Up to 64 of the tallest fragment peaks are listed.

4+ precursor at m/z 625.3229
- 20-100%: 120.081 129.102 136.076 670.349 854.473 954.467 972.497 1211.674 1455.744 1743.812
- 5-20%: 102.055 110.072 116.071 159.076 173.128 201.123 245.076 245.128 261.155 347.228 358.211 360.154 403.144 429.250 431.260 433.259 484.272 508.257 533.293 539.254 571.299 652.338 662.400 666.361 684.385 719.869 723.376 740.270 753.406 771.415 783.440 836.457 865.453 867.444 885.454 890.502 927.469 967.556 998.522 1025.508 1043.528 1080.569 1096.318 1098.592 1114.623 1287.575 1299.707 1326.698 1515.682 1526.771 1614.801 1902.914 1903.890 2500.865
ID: KAHFSISNSAEDPFIAIHADSKL
Chance of being right: 99%
Lower-ranked matches: none close
Modified residues: none; Mass error: +0.9 ppm; Neutral mass: 2497.262 Da; Order not shown by the fragments: K1-F4, A19-D20, S21-L23
Labelled peaks: 1211.674 -> y11, 120.081 -> immonium F, 854.473 -> y8, 670.349 -> y6, 954.467 -> b9-H2O, 1455.744 -> y13, 972.497 -> b9, 1326.698 -> y12, 885.454 -> b8, 110.072 -> immonium H, 684.385 -> b6, 245.128 -> int PF, 967.556 -> y9, 771.415 -> b7, 347.228 -> y3, 1114.623 -> y10, 1287.575 -> b12, 783.440 -> y7, 1526.771 -> y14, 102.055 -> immonium E, 403.144 -> int SAED, 1025.508 -> b10-H2O, 533.293 -> y5, 1043.528 -> b10, 201.123 -> int SI, 484.272 -> b4, 571.299 -> b5, 360.154 -> int DPF, 867.444 -> b8-H2O, 836.457 -> y8-H2O, 719.869 -> y13-NH3^2, 652.338 -> y6-H2O, 159.076 -> int SA, 245.076 -> int ED, 358.211 -> int PFI, 666.361 -> b6-H2O, 173.128 -> int SI-CO, 429.250 -> int PFIA, 753.406 -> b7-H2O

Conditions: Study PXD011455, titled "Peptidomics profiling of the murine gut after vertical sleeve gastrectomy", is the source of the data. Taxonomy: Mus musculus. Sample conditions: extract: 80% acetonitrile supernatant, HLB solid phase extraction, reduced and alkylated peptides. Digestion: none; peptides measured without protease treatment. Instrument: Q Exactive.